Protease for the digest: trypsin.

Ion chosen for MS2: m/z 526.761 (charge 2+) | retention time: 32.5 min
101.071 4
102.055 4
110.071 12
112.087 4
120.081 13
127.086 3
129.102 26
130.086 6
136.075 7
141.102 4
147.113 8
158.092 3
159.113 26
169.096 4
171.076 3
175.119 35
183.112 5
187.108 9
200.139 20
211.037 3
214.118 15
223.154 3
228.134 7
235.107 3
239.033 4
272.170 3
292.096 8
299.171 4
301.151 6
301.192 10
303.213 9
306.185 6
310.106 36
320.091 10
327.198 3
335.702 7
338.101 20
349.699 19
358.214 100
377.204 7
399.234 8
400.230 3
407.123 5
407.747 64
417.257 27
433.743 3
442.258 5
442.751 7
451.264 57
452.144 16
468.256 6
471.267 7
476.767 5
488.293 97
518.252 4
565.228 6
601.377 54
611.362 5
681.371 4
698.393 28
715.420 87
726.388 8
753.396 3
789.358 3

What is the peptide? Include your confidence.
C(+47.98)SVNLANKR (90%)

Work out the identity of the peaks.
175.12 [y1]; 303.21 [y2]; 417.26 [y3]; 488.29 [y4]; 601.38 [y5]; 301.19 [y5^2]; 715.42 [y6]; 358.21 [y6^2]; 407.75 [y7^2]; 451.26 [y8^2]; 239.03 [b2]; 338.10 [b3]; 452.14 [b4]; 565.23 [b5]; 158.09 [y1-NH3]; 400.23 [y3-NH3]; 471.27 [y4-NH3]; 698.39 [y6-NH3]; 349.70 [y6-NH3^2]; 399.23 [y7-NH3^2]; 442.26 [y8-H2O^2]; 442.75 [y8-NH3^2]; 320.09 [b3-H2O]; 211.04 [a2]; 310.11 [a3]; 518.25 [prec-NH3^2]; 159.11 [internal-SV-CO]; 169.10 [internal-SV-H2O]; 187.11 [internal-SV]; 200.14 [internal-NL-CO]; 214.12 [internal-VN]; 228.13 [internal-NL]; 299.17 [internal-NLA]; 301.15 [internal-SVN]; 112.09 [R-NH3 immonium]

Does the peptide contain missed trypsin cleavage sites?
n = 1; after K8.

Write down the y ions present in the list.
y1, y2, y3, y4, y5, y6, y7 and y8.